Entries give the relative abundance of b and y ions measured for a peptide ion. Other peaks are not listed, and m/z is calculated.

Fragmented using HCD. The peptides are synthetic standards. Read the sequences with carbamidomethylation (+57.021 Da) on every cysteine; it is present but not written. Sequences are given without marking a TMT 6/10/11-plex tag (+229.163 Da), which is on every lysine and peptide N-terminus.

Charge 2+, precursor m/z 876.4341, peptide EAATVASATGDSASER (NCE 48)
175.119 [84.0] = y1
304.162 [9.0] = y2
359.213 [100.0] = b1
391.194 [9.0] = y3
430.250 [77.0] = b2
462.231 [11.0] = y4
501.287 [61.0] = b3
549.263 [82.0] = y5
602.335 [71.0] = b4
664.290 [2.0] = y6
701.403 [29.0] = b5
721.311 [5.0] = y7
772.440 [19.0] = b6
822.359 [4.0] = y8
859.472 [7.0] = b7
893.396 [3.0] = y9
930.509 [2.0] = b8
980.428 [2.0] = y10
1051.465 [5.0] = y11
1150.533 [2.0] = y12
1393.655 [2.0] = y15

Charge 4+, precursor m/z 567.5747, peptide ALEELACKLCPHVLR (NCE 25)
175.119 [5.0] = y1
262.669 [2.0] = y4^2
288.203 [4.0] = y2
311.195 [25.0] = y5^2
387.271 [8.0] = y3
391.211 [5.0] = y6^2
414.291 [5.0] = b2
447.753 [4.0] = y7^2
471.267 [8.0] = y9^3
494.946 [14.0] = y10^3
532.641 [13.0] = y11^3
543.334 [14.0] = b3
575.655 [4.0] = y12^3
618.669 [5.0] = y13^3
621.383 [100.0] = y5
626.381 [14.0] = y8^2
627.676 [11.0] = b12^3
660.699 [4.0] = b13^3
672.377 [64.0] = b4
687.397 [45.0] = b8^2
698.393 [5.0] = b14^3
706.397 [46.0] = y9^2
741.915 [47.0] = y10^2
743.939 [37.0] = b9^2
781.414 [14.0] = y6
785.461 [23.0] = b5
798.457 [8.0] = y11^2
823.954 [19.0] = b10^2
856.498 [15.0] = b6
862.979 [4.0] = y12^2
894.498 [7.0] = y7

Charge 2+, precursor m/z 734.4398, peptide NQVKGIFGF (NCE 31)
166.086 [3.0] = y1
223.108 [3.0] = y2
344.213 [19.0] = b1
370.176 [4.0] = y3
464.803 [27.0] = b4^2
472.272 [22.0] = b2
493.313 [34.0] = b5^2
549.855 [100.0] = b6^2
571.340 [23.0] = b3
623.390 [74.0] = b7^2
651.900 [45.0] = b8^2
897.540 [28.0] = y6
985.620 [6.0] = b5
996.608 [15.0] = y7
1098.703 [5.0] = b6
1124.667 [12.0] = y8

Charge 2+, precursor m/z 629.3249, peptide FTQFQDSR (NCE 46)
175.119 [33.0] = y1
262.151 [100.0] = y2
377.178 [7.0] = y3
377.239 [23.0] = b1
478.286 [20.0] = b2
505.237 [2.0] = y4
606.345 [23.0] = b3
652.305 [3.0] = y5
753.413 [4.0] = b4
780.363 [1.0] = y6
881.411 [3.0] = y7
996.499 [1.0] = b6

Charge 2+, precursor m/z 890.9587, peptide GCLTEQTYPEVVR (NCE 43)
175.119 [100.0] = y1
274.187 [16.0] = y2
287.192 [37.0] = b1
373.256 [33.0] = y3
447.222 [68.0] = b2
502.298 [5.0] = y4
560.306 [44.0] = b3
599.351 [35.0] = y5
661.354 [43.0] = b4
762.414 [33.0] = y6
790.397 [53.0] = b5
863.462 [9.0] = y7
918.455 [47.0] = b6
991.521 [22.0] = y8
1019.503 [26.0] = b7
1120.563 [8.0] = y9
1182.566 [8.0] = b8
1221.611 [13.0] = y10

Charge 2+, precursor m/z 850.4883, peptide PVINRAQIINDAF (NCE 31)
166.086 [2.0] = y1
237.123 [1.0] = y2
426.291 [4.0] = b2
504.811 [5.0] = b7^2
539.375 [4.0] = b3
561.353 [8.0] = b8^2
617.895 [13.0] = b9^2
653.418 [2.0] = b4
674.917 [12.0] = b10^2
732.430 [100.0] = b11^2
767.949 [32.0] = b12^2
809.519 [2.0] = b5
1008.615 [2.0] = b7
1121.699 [4.0] = b8
1161.601 [2.0] = y10
1234.783 [3.0] = b9
1274.685 [3.0] = y11
1373.754 [2.0] = y12

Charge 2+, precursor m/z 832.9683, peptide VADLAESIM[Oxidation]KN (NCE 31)
329.239 [45.0] = b1
400.276 [21.0] = b2
515.303 [100.0] = b3
628.387 [19.0] = b4
699.424 [16.0] = b5
750.438 [4.0] = y4
828.466 [19.0] = b6
837.470 [9.0] = y5
915.498 [10.0] = b7
966.513 [5.0] = y6
1037.550 [10.0] = y7
1150.634 [20.0] = y8
1265.661 [6.0] = y9
1336.698 [11.0] = y10

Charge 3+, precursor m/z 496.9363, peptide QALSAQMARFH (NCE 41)
120.081 [3.0] = immonium F
156.077 [83.0] = y1
303.145 [11.0] = y2
358.229 [54.0] = b1
429.266 [100.0] = b2
459.246 [5.0] = y3
530.283 [21.0] = y4
542.350 [42.0] = b3
593.832 [6.0] = b9^2
629.382 [36.0] = b4
661.324 [28.0] = y5
700.419 [9.0] = b5
789.382 [12.0] = y6
828.478 [4.0] = b6
860.420 [5.0] = y7
947.452 [5.0] = y8

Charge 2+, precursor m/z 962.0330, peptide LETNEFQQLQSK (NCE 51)
343.254 [100.0] = b1
376.276 [23.0] = y1
463.308 [24.0] = y2
472.297 [99.0] = b2
573.345 [38.0] = b3
591.366 [8.0] = y3
687.387 [53.0] = b4
704.450 [3.0] = y4
816.430 [43.0] = b5
963.498 [9.0] = b6
1091.557 [4.0] = b7